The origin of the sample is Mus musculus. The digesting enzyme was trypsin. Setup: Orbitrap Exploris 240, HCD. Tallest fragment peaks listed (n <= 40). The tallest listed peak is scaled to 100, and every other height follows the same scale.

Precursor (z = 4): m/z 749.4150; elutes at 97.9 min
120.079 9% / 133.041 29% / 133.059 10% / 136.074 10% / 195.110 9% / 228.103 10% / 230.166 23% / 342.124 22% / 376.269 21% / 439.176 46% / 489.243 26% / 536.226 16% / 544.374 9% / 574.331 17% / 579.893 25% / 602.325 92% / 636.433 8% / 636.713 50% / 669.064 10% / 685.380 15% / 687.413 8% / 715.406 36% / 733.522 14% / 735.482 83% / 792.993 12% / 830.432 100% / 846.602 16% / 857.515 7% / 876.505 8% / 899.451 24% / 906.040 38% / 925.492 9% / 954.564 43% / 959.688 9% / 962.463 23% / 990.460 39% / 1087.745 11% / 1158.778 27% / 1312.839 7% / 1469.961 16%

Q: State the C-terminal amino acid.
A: K, lysine.

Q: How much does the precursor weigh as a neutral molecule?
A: With 1.00728 as the proton mass, (m/z − 1.00728) × 4 = 2993.631 Da.

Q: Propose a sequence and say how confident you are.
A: [TMT6plex]-N[Deamidated]GSLLDC[Carbamidomethyl]PPPEDPTIAQLLK[TMT6plex]K[TMT6plex], 95%

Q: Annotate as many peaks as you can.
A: b(6) = 830.432, b(4) = 602.325, y(9)++ = 735.482, y(13)+++ = 636.713, internal PPED = 439.176, y(13)++ = 954.564, b(7) = 990.460, y(12)++ = 906.040, b(5) = 715.406, immonium C(cam) = 133.041, y(6) = 1158.778, b(3) = 489.243, y(6)++ = 579.893, whole tag = 230.166, a(7) = 962.463, internal PED = 342.124, y(1) = 376.269, a(4) = 574.331, internal PPPED = 536.226, y(9) = 1469.961, y(3) = 846.602, y(2) = 733.522, y(10)++ = 792.993, y(5) = 1087.745, y(14)+++ = 669.064, y(5)++ = 544.374, y(4) = 959.688, internal PP = 195.110, y(7)++ = 636.433, a(5) = 687.413, y(11)++ = 857.515

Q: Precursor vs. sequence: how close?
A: From the calculated m/z, 749.4252, an error of -13.6 ppm follows.

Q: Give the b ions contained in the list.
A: b3, b4, b5, b6 and b7.